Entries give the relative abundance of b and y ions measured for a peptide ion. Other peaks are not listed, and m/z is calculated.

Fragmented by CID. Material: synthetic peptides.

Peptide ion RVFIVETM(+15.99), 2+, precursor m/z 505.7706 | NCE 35
845.488=35% [b7], 755.364=3% [y6], 744.440=59% [b6], 615.398=100% [b5],
608.296=7% [y5], 516.329=39% [b4], 495.212=32% [y4], 423.248=5% [b7^2+],
403.245=8% [b3], 396.144=47% [y3], 267.101=46% [y2], 256.177=3% [b2],
166.053=18% [y1]

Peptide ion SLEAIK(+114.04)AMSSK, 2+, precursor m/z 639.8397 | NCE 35
1132.567=14% [b10], 1078.556=23% [y9], 1045.535=12% [b9], 958.503=40% [b8],
949.514=52% [y8], 878.476=39% [y7], 827.462=15% [b7], 765.392=100% [y6],
756.425=22% [b6], 596.324=20% [y10^2+], 566.787=11% [b10^2+], 539.782=53% [y9^2+],
523.254=63% [y5], 514.287=26% [b5], 479.755=9% [b8^2+], 475.260=21% [y8^2+],
452.217=32% [y4], 439.742=6% [y7^2+], 414.235=3% [b7^2+], 401.203=38% [b4],
383.200=18% [y6^2+], 378.716=2% [b6^2+], 330.166=16% [b3], 321.177=35% [y3],
262.131=5% [y5^2+], 234.145=9% [y2], 201.123=17% [b2]

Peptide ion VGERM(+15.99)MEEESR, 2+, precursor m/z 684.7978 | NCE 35
1194.477=6% [b10], 1107.445=87% [b9], 978.402=23% [b8], 927.355=10% [y7],
849.359=26% [b7], 720.317=3% [b6], 649.279=6% [y5], 635.264=6% [y10^2+],
606.753=3% [y9^2+], 542.232=35% [y8^2+], 520.236=39% [y4], 442.241=10% [b4],
391.194=26% [y3], 262.151=100% [y2]

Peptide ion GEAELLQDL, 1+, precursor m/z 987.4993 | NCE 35
856.405=97% [b8], 801.435=12% [y7], 741.378=84% [b7], 730.398=7% [y6],
613.319=100% [b6], 601.356=14% [y5], 500.235=23% [b5], 488.271=16% [y4],
387.151=3% [b4], 375.187=6% [y3]

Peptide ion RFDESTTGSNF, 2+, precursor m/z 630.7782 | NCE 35
1095.470=26% [b10], 981.427=49% [b9], 957.380=1% [y9], 894.395=25% [b8],
842.353=4% [y8], 837.374=81% [b7], 736.326=50% [b6], 713.310=15% [y7],
635.278=4% [b5], 548.246=100% [b4], 525.230=47% [y5], 491.217=14% [b9^2+],
447.701=6% [b8^2+], 424.183=31% [y4], 419.204=11% [b3], 367.161=10% [y3],
304.177=4% [b2], 280.129=28% [y2]

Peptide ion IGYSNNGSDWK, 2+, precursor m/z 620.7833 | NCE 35
1127.475=32% [y10], 1094.454=7% [b10], 1070.454=18% [y9], 908.374=100% [b9],
907.390=70% [y8], 820.358=32% [y7], 793.348=2% [b8], 706.315=21% [y6],
649.294=7% [b6], 592.273=26% [y5], 564.241=18% [y10^2+], 535.731=88% [y9^2+],
454.199=2% [y8^2+], 448.219=12% [y3], 421.208=4% [b4], 334.176=16% [b3],
333.192=63% [y2], 296.640=1% [y5^2+]